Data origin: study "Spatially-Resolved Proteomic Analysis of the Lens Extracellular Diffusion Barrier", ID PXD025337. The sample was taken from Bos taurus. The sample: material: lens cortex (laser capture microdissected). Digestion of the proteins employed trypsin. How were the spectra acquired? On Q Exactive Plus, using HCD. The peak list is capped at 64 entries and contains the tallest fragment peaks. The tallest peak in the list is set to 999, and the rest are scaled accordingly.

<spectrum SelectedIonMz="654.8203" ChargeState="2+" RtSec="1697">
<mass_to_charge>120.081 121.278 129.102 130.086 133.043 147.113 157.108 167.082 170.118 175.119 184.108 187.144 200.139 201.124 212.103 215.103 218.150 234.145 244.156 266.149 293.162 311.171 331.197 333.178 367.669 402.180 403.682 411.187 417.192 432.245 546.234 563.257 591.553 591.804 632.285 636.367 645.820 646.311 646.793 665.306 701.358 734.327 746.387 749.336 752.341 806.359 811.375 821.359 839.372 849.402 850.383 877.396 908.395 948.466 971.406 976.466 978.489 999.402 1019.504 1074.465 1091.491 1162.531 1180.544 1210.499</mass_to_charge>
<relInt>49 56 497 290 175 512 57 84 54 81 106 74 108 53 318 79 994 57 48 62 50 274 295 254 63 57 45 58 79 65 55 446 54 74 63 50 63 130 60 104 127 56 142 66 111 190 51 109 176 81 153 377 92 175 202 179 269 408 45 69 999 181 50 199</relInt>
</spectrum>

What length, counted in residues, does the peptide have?
Number of residues: 11.

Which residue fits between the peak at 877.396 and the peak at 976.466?
The step is 99.070; valine (V) has residue mass 99.068 and matches it.

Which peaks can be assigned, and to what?
129.102 = y1-H2O, 130.086 = y1-NH3, 147.113 = y1, 200.139 = y2-H2O, 201.124 = y2-NH3, 215.103 = internal-VD, 218.150 = y2, 333.178 = y3, 403.682 = b6(2+), 432.245 = y4, 546.234 = b4-NH3, 563.257 = b4, 645.820 = p-H2O(2+), 646.311 = p-NH3(2+), 746.387 = y7, 749.336 = b5, 806.359 = b6, 849.402 = a7, 877.396 = b7, 948.466 = a8, 976.466 = b8, 1074.465 = b9-NH3, 1091.491 = b9, 1162.531 = b10

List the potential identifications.
RYQDWGAVDAK (0.99)

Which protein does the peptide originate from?
Gamma-crystallin C (CRYGC, Q28088), residues 153 to 163.

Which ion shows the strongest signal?
The signal at m/z 1091.491 is annotated b9: the first 9 residues (RYQDWGAVD), charge 1+.

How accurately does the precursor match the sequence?
The mass error is +0.2 ppm, as the calculated m/z is 654.8202.